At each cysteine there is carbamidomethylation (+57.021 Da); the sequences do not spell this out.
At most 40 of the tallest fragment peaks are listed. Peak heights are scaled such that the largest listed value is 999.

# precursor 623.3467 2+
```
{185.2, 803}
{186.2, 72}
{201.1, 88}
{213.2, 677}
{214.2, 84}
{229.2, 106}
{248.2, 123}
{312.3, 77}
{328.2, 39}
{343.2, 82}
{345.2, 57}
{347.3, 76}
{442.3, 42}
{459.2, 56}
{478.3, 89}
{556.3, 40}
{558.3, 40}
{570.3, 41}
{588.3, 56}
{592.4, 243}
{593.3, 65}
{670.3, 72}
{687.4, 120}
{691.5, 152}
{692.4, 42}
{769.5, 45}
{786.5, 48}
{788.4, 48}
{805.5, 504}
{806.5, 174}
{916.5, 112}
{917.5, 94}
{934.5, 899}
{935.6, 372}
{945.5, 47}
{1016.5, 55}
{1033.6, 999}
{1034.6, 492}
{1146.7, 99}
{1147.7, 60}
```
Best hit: VLVENVNMVTK
Posterior probability: 99%
Monoisotopic mass: 1244.6799 Da
Precursor mass error: -0.8 ppm
Explained intensity: 83%
Cleavages seen: 9 of 10
Neutral mass: 1244.679 Da
Order not shown by the fragments: T10-K11
Explained peaks:
185.2,a2+
213.2,b2+
248.2,y2+
312.3,b3+
347.3,y3+
478.3,y4+
592.4,y5+
593.3,y5+ isotope
691.5,y6+
692.4,y6+ isotope
788.4,y7-NH3+
805.5,y7+
806.5,y7+ isotope
916.5,y8-H2O+
934.5,y8+
935.6,y8+ isotope
1016.5,y9-NH3+
1033.6,y9+
1034.6,y9+ isotope
1146.7,y10+
1147.7,y10+ isotope

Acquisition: Digestion protease: trypsin. Instrument: Orbitrap Fusion Lumos; fragmentation: HCD. Fragments were measured at unit resolution, so match them within 0.5 m/z.